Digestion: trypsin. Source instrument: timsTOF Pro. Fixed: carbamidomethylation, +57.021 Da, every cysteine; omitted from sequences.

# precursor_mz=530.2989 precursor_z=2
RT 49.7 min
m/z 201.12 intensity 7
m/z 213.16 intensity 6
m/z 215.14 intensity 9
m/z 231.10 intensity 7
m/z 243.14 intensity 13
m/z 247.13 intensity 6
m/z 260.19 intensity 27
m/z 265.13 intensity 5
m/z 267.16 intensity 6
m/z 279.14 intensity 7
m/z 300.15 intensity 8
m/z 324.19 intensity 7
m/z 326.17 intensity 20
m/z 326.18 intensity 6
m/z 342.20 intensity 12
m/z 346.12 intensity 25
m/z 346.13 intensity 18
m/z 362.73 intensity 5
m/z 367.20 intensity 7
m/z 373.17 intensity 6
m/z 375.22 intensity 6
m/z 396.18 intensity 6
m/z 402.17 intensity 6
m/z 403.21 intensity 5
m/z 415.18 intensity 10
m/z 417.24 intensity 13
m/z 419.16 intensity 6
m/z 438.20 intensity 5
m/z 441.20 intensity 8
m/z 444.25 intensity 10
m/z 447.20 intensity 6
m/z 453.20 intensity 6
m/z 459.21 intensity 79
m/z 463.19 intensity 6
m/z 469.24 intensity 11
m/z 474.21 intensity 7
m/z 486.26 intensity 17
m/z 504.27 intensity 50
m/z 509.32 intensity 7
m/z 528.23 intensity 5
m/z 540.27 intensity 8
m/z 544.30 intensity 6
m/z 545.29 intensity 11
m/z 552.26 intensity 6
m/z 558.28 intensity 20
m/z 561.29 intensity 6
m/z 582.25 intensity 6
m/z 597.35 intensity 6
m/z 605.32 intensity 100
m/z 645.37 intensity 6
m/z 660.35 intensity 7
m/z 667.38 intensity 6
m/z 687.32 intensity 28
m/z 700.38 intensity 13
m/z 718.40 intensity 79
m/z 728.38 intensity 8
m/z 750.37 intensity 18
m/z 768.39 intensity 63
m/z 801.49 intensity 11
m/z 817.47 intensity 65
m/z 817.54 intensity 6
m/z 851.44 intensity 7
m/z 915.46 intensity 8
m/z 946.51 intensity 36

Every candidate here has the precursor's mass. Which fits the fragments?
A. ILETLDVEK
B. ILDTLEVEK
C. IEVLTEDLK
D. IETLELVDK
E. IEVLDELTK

It's C: IEVLTEDLK. Count of matched b and y ions: 2 for A, 5 for B, 9 for C, 3 for D and 6 for E.

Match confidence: near certain, 99%
Assignments:
mz,ion
605.32,y5
718.40,y6
459.21,internal LTED
817.47,y7
504.27,y4
946.51,y8
260.19,y2
346.12,internal TED
486.26,y4-H2O
700.38,y6-H2O
243.14,b2
342.20,b3
215.14,a2
324.19,b3-H2O
231.10,internal TE
375.22,y3